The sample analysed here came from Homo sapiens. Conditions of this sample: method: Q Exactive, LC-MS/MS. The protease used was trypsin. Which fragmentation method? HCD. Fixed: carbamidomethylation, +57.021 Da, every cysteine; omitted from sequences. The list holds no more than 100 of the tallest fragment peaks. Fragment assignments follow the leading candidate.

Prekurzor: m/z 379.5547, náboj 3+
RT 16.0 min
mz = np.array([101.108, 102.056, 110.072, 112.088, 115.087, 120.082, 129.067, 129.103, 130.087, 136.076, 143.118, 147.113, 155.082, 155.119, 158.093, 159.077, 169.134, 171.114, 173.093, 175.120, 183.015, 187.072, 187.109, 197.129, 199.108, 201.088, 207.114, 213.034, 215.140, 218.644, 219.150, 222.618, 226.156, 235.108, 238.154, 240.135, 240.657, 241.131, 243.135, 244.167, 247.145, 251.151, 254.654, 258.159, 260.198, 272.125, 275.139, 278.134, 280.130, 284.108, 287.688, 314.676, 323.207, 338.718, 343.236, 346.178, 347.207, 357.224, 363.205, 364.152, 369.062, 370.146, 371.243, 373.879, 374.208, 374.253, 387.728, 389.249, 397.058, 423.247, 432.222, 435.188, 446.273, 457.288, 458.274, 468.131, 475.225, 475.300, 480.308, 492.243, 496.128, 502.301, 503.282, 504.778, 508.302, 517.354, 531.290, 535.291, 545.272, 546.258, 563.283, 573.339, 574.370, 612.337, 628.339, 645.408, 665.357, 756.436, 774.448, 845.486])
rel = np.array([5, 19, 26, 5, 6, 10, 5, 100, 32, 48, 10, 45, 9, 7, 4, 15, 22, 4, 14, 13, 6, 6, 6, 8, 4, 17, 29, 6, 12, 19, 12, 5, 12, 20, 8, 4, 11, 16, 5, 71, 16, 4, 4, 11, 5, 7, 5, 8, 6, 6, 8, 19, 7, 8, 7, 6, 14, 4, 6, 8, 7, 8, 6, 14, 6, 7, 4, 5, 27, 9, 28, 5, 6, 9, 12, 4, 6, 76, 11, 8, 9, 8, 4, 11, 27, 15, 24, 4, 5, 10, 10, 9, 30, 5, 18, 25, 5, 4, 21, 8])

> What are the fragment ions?
y1 147.113, y3 374.253, y4 475.300, y4++ 238.154, y5 574.370, y5++ 287.688, y6 645.408, y6++ 323.207, y7 774.448, y7++ 387.728, y8 845.486, y8++ 423.247, y9++ 504.778, b3 363.205, b4 492.243, b5 563.283, y1-H2O 129.103, y1-NH3 130.087, y3-NH3 357.224, y4-H2O 457.288, y4-NH3 458.274, y7-H2O 756.436, b2-NH3 275.139, b3-NH3 346.178, b4-NH3 475.225, b5-H2O 545.272, b5-NH3 546.258, a1 101.108, a5 535.291, parent-NH3+++ 373.879, internal AEA 272.125, internal YAE 364.152, internal YAEA 435.188, imm E 102.056, imm R-NH3 112.088, imm Y 136.076

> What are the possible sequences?
KYAEAVTRAK
How sure: confident
Competing matches: nothing close

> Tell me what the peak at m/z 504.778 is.
That peak, m/z 504.778, is y9++: the last 9 residues (YAEAVTRAK), charge 2+.

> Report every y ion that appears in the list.
y1, y3, y4, y5, y6, y7, y8 and y9.